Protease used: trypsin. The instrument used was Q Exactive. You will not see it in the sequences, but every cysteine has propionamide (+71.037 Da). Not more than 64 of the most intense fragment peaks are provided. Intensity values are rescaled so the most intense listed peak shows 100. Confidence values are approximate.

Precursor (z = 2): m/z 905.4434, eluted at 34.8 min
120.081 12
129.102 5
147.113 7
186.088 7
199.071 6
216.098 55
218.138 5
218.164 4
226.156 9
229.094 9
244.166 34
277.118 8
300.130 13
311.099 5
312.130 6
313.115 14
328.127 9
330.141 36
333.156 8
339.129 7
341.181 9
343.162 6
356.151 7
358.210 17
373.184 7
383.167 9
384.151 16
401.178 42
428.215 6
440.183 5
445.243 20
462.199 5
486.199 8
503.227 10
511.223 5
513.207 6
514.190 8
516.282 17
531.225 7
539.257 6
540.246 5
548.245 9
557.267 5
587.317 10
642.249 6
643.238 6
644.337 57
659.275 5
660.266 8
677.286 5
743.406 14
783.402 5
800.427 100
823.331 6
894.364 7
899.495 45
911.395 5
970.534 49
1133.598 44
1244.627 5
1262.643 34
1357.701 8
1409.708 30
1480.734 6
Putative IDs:
- TNNAFEYAVGVGAASNPK [99%]
Formula: C79H120N22O27
Calculated mass: 1808.8693 Da
Intensity explained: 88%
Order taken from the database: T1-N2
Fragment assignments: 120.081 imm F; 129.102 y1-H2O+; 147.113 y1+; 186.088 internal NA; 199.071 b2-NH3+; 216.098 b2+; 226.156 y2-H2O+; 229.094 internal NN; 244.166 y2+; 277.118 internal FE; 300.130 internal NNA; 312.130 b3-H2O+; 313.115 b3-NH3+; 330.141 b3+; 333.156 internal NAF; 341.181 y3-NH3+; 358.210 y3+; 373.184 a4+; 383.167 b4-H2O+; 384.151 b4-NH3+; 401.178 b4+; 428.215 y4-NH3+; 440.183 internal FEY; 445.243 y4+; 462.199 internal NAFE; 511.223 internal AFEY; 516.282 y5+; 531.225 b5-NH3+; 548.245 b5+; 587.317 y6+; 644.337 y7+; 659.275 b6-H2O+; 660.266 b6-NH3+; 677.286 b6+; 743.406 y8+; 783.402 y9-NH3+; 800.427 y9+; 823.331 b7-NH3+; 894.364 b8-NH3+; 899.495 y10+; 911.395 b8+; 970.534 y11+; 1133.598 y12+; 1244.627 y13-H2O+; 1262.643 y13+; 1409.708 y14+; 1480.734 y15+